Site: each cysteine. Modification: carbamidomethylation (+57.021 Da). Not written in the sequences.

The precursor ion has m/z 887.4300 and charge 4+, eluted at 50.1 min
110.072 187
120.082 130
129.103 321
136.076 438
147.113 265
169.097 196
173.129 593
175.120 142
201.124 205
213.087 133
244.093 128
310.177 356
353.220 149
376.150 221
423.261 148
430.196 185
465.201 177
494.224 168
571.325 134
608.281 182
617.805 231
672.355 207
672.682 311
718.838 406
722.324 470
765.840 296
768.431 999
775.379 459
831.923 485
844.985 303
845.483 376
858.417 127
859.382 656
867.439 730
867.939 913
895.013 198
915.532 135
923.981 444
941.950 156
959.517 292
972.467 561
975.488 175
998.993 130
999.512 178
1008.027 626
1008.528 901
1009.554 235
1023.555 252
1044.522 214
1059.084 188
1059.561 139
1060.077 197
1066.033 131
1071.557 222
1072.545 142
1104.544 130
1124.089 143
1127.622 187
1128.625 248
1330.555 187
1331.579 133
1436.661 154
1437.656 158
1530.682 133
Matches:
  ACGIVNSGVRNECDPALALLSDYVLHNSNTMR: high, 90%
Modified residues: only the fixed ones
Calculated monoisotopic mass: 3545.6814 Da
Precursor error: +2.7 ppm
Share of listed intensity explained: 51%
Bonds covered: 14 of 31
From protein: 26S proteasome non-ATPase regulatory subunit 2 (PSMD2, Q13200)
Neutral mass: 3545.691 Da
Peak labels:
110.072  imm H
136.076  imm Y
175.120  y1
353.220  internal-PALA
430.196  y7^2+
465.201  internal-SDYV
608.281  y5
617.805  y10^2+
672.355  y18^3+
718.838  y12^2+
722.324  y6
775.379  y13^2+
831.923  y14^2+
858.417  b9
859.382  y7
867.439  y15^2+
867.939  y15^2+ iso1
923.981  y16^2+
972.467  y8
999.512  y18-NH3^2+
1008.027  y18^2+
1008.528  y18^2+ iso1
1071.557  y9
1436.661  y12
1437.656  y12 iso1

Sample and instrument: Source species: Homo sapiens. Fragmentation was carried out by HCD.